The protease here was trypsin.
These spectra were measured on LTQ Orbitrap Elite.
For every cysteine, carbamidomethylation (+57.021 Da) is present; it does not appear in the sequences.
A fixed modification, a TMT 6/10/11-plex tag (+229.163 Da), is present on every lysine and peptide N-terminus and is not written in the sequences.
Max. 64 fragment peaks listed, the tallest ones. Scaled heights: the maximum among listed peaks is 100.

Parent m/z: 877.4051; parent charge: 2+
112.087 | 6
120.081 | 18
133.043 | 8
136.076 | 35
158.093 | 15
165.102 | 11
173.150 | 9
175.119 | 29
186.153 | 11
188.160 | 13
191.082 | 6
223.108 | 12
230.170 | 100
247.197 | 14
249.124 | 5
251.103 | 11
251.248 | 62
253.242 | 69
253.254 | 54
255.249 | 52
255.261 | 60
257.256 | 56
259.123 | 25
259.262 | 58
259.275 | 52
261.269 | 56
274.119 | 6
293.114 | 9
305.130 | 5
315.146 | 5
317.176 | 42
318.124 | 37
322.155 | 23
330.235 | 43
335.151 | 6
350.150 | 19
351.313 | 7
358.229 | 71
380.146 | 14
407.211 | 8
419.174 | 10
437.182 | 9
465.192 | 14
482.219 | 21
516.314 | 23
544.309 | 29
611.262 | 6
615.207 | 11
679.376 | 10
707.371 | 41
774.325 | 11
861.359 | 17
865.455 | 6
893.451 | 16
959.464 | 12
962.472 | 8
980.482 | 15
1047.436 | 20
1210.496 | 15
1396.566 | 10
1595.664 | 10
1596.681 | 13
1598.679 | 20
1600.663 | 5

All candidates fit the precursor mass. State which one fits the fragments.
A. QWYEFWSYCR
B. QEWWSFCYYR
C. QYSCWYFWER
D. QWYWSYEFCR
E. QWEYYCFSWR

Select D (QWYWSYEFCR).

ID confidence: 99%
Assignments:
112.09 → imm. R-NH3
120.08 → imm. F
133.04 → imm. C(cam)
136.08 → imm. Y
158.09 → y1-NH3
175.12 → y1
230.17 → tag ion
318.12 → y2-NH3
330.24 → a1
335.15 → y2
358.23 → b1
380.15 → int(SYE)
419.17 → int(YWS-H2O)
437.18 → int(YWS)
465.19 → y3-NH3
482.22 → y3
516.31 → a2
544.31 → b2
611.26 → y4
679.38 → a3
707.37 → b3
774.33 → y5
861.36 → y6
865.46 → a4
893.45 → b4
962.47 → b5-H2O
980.48 → b5
1047.44 → y7
1210.50 → y8
1396.57 → y9